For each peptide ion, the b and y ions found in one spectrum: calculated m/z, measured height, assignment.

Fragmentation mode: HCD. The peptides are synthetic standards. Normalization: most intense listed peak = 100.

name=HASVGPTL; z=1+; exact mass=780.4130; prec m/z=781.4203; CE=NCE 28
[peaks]
> 395.204(100.0%) [b4]
> 452.225(88.0%) [b5]
> 209.103(78.0%) [b2]
> 296.135(62.0%) [b3]
> 387.224(57.0%) [y4]
> 573.324(57.0%) [y6]
> 330.202(35.0%) [y3]
> 650.326(27.0%) [b7]
> 486.292(21.0%) [y5]
> 644.361(13.0%) [y7]
> 549.278(5.0%) [b6]
> 233.150(4.0%) [y2]
END

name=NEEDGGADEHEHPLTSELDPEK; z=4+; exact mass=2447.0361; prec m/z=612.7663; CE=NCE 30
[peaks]
> 373.208(100.0%) [y3]
> 918.441(43.0%) [y8]
> 692.643(36.0%) [y19³⁺]
> 564.793(31.0%) [y10²⁺]
> 244.093(28.0%) [b2]
> 654.301(24.0%) [y18³⁺]
> 817.394(19.0%) [y7]
> 147.113(14.0%) [y1]
> 888.408(12.0%) [y15²⁺]
> 601.319(11.0%) [y5]
> 1128.578(10.0%) [y10]
> 488.235(9.0%) [y4]
> 735.657(9.0%) [y20³⁺]
> 766.373(9.0%) [y13²⁺]
> 980.948(9.0%) [y18²⁺]
> 635.294(7.0%) [y17³⁺]
> 952.437(7.0%) [y17²⁺]
> 830.894(6.0%) [y14²⁺]
> 373.135(5.0%) [b3]
> 616.287(5.0%) [y16³⁺]
> 276.155(3.0%) [y2]
> 923.926(3.0%) [y16²⁺]
> 1031.526(3.0%) [y9]
> 1038.461(3.0%) [y19²⁺]
> 488.162(2.0%) [b4]
> 554.265(2.0%) [y14³⁺]
> 660.740(2.0%) [b12²⁺]
> 187.108(1.0%) [y3²⁺]
END

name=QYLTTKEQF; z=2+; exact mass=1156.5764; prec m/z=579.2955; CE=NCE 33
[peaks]
> 753.378(100.0%) [y6]
> 652.330(81.3%) [y5]
> 166.086(62.6%) [y1]
> 551.282(58.6%) [y4]
> 866.462(58.6%) [y7]
> 292.129(48.0%) [b2]
> 405.213(26.7%) [b3]
> 496.756(24.0%) [b8²⁺]
> 294.145(22.7%) [y2]
> 864.446(13.3%) [b7]
> 423.187(12.0%) [y3]
> 1029.525(6.7%) [y8]
> 506.261(5.3%) [b4]
> 432.727(4.0%) [b7²⁺]
> 992.505(2.7%) [b8]
END

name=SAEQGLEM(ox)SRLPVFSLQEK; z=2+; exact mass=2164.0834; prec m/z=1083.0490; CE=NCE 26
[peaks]
> 751.398(100.0%) [y6]
> 939.493(100.0%) [y16²⁺]
> 947.520(100.0%) [y8]
> 1218.578(100.0%) [b11]
END

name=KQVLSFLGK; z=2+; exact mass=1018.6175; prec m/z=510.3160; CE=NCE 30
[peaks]
> 763.471(100.0%) [y7]
> 891.530(80.3%) [y8]
> 204.134(54.9%) [y2]
> 664.403(49.3%) [y6]
> 147.113(31.0%) [y1]
> 551.319(26.8%) [y5]
> 317.218(19.7%) [y3]
> 703.414(16.9%) [b6]
> 873.519(15.5%) [b8]
> 464.287(14.1%) [y4]
> 816.498(14.1%) [b7]
> 257.161(12.7%) [b2]
> 437.263(12.7%) [b8²⁺]
> 356.229(9.9%) [b3]
> 469.313(5.6%) [b4]
> 556.345(5.6%) [b5]
> 446.269(1.4%) [y8²⁺]
END

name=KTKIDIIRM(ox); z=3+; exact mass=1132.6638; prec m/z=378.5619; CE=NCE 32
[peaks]
> 435.238(100.0%) [y3]
> 663.349(71.6%) [y5]
> 776.433(70.3%) [y6]
> 230.150(59.4%) [b2]
> 548.323(48.6%) [y4]
> 322.154(43.2%) [y2]
> 503.292(16.2%) [y8²⁺]
> 452.768(12.2%) [y7²⁺]
> 586.356(8.1%) [b5]
> 166.053(6.8%) [y1]
> 358.245(6.8%) [b3]
> 293.682(5.4%) [b5²⁺]
> 699.440(4.1%) [b6]
> 218.123(2.7%) [y3²⁺]
> 406.766(2.7%) [b7²⁺]
> 812.524(2.7%) [b7]
> 274.665(1.4%) [y4²⁺]
END

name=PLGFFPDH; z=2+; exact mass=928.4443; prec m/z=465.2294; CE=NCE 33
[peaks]
> 368.156(100.0%) [y3]
> 156.077(73.0%) [y1]
> 719.315(29.0%) [y6]
> 515.225(21.0%) [y4]
> 211.144(15.0%) [b2]
> 832.399(15.0%) [y7]
> 271.104(14.0%) [y2]
> 268.166(10.0%) [b3]
> 360.161(5.0%) [y6²⁺]
> 415.234(5.0%) [b4]
> 662.293(3.0%) [y5]
> 562.302(2.0%) [b5]
END